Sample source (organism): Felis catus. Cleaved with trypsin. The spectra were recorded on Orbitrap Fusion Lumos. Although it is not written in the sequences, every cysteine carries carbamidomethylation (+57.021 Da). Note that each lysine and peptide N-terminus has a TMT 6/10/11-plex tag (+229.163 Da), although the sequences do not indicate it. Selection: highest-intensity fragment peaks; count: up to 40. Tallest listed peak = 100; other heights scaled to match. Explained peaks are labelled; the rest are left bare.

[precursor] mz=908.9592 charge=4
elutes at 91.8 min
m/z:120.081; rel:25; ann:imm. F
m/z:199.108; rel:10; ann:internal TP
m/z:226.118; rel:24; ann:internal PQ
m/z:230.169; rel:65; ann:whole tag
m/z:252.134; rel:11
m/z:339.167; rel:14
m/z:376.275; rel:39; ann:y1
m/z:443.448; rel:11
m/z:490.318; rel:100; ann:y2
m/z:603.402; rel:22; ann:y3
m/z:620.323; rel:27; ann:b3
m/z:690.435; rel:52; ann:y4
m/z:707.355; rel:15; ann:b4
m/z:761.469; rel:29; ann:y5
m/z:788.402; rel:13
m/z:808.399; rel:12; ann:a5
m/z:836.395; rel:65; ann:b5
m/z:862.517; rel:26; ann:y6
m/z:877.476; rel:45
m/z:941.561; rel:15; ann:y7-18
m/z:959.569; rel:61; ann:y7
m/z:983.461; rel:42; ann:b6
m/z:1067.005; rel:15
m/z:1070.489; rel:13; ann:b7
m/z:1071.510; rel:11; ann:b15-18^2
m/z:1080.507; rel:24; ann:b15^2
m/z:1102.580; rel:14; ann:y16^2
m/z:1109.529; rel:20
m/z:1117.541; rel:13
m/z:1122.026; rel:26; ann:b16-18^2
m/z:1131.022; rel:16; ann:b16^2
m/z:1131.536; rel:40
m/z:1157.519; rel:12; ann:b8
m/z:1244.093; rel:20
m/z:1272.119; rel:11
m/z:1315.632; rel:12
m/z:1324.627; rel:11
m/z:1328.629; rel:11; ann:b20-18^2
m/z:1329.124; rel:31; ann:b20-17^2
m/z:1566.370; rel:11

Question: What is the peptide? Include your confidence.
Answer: FQDSEFSSSQGEDEKTPQTSPTASINK
Reliability: very high, 99%
Also possible: nothing close

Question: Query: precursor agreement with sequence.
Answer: Error -0.6 ppm vs. calculated m/z 908.9597.

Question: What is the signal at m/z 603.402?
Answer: The signal at m/z 603.402 corresponds to y3, namely the last 3 residues (INK), charge 1+.

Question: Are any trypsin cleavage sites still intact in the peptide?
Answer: The sequence shows 1: after K15.

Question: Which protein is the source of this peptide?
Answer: Family with sequence similarity 169 member A (FAM169A, A0ABI7ZV73), residues 372 to 398.